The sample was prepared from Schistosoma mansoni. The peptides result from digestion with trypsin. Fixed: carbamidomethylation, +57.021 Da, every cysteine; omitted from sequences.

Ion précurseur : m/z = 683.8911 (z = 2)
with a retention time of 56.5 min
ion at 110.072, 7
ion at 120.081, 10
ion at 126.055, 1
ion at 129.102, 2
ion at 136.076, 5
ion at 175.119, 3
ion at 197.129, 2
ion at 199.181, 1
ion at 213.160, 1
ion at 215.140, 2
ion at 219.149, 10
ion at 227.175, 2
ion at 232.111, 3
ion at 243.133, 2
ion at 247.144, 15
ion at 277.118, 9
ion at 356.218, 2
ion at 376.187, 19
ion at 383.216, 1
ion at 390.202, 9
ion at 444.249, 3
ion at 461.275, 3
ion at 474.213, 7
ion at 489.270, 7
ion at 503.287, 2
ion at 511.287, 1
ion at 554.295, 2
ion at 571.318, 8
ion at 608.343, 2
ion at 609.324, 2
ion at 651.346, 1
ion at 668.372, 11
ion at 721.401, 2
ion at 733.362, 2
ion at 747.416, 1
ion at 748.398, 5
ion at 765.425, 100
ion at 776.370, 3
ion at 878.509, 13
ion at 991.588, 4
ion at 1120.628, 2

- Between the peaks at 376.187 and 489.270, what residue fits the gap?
  The spacing comes out at 113.083. That corresponds to leucine or isoleucine (L/I), residue mass 113.084.

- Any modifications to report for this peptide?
  None.

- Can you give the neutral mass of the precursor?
  1365.768 Da [(m/z − 1.00728) × 2].

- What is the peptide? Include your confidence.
  VFEILPPPPTTR
Match probability: 99%

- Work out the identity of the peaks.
  y7: 765.425
b3: 376.187
b2: 247.144
y8: 878.509
y6: 668.372
imm. F: 120.081
a2: 219.149
internal FE: 277.118
internal FEI: 390.202
y5: 571.318
b4: 489.270
y7-NH3: 748.398
y9: 991.588
y1: 175.119
a4: 461.275
internal EI: 243.133
internal FEIL: 503.287
internal IL: 227.175
y5-NH3: 554.295
internal EI-CO: 215.140
internal EIL: 356.218
y10: 1120.628
internal IL-CO: 199.181
y7 2+: 383.216
y6-NH3: 651.346
y7-H2O: 747.416

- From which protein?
  glutamate synthase (NADH) (A0A3Q0KL96), residues 1972 to 1983 (other genes whose proteins hold it: 1).